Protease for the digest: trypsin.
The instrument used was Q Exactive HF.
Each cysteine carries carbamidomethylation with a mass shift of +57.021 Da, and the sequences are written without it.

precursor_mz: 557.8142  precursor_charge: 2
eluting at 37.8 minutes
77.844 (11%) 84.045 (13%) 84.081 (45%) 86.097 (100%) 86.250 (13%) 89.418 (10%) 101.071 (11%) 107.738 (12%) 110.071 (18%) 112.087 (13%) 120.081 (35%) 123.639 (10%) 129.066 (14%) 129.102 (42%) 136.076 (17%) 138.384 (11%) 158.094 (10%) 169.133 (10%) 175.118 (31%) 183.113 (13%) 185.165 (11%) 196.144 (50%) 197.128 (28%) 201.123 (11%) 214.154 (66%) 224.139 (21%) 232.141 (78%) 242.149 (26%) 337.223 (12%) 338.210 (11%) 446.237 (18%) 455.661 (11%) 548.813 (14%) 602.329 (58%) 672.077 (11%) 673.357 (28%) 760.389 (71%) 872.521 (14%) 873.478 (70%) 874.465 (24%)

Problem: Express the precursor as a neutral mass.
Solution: That works out to 1113.614 Da: (m/z − 1.00728) × 2.

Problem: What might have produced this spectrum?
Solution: QILSAGVVDGR
Probability correct: 0.99

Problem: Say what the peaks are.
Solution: Imm-Q-NH3 = 84.045, Imm-L/I = 86.097, a1 = 101.071, Imm-R-NH3 = 112.087, internal AG = 129.066, y1-NH3 = 158.094, y1 = 175.118, internal LS-H2O = 183.113, internal LS = 201.123, a2 = 214.154, b2-H2O = 224.139, y2 = 232.141, b2 = 242.149, b3-H2O = 337.223, b3-NH3 = 338.210, y4 = 446.237, precursor-H2O++ = 548.813, y6 = 602.329, y7 = 673.357, y8 = 760.389, y9 = 873.478